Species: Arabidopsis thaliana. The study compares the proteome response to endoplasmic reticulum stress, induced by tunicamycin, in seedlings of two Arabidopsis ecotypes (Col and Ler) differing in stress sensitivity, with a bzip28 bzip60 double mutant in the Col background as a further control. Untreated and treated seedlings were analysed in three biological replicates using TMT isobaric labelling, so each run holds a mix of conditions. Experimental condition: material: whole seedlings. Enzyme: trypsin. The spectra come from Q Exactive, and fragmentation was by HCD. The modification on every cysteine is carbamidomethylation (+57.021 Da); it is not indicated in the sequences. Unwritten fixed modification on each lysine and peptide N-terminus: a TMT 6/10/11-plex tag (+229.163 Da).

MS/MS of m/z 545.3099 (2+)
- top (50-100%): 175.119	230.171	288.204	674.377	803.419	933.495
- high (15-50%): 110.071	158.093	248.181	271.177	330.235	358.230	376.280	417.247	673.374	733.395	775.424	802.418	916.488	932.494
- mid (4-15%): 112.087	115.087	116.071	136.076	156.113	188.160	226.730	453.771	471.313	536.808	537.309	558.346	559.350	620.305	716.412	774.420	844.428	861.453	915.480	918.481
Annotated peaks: 112.087 [Imm-R-NH3]; 158.093 [y1-NH3]; 175.119 [y1]; 230.171 [whole tag]; 271.177 [y2-NH3]; 288.204 [y2]; 330.235 [a1]; 358.230 [b1]; 417.247 [y3]; 471.313 [b2]; 558.346 [b3]; 673.374 [b4]; 774.420 [a5]; 802.418 [b5]
Peptide matches:
1) QLSDELR - 85%
2) QISDELR - 5%
Modifications: only the fixed ones | Cleavages seen: 6 of 6 | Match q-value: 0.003 | Measured neutral mass: 1088.605 Da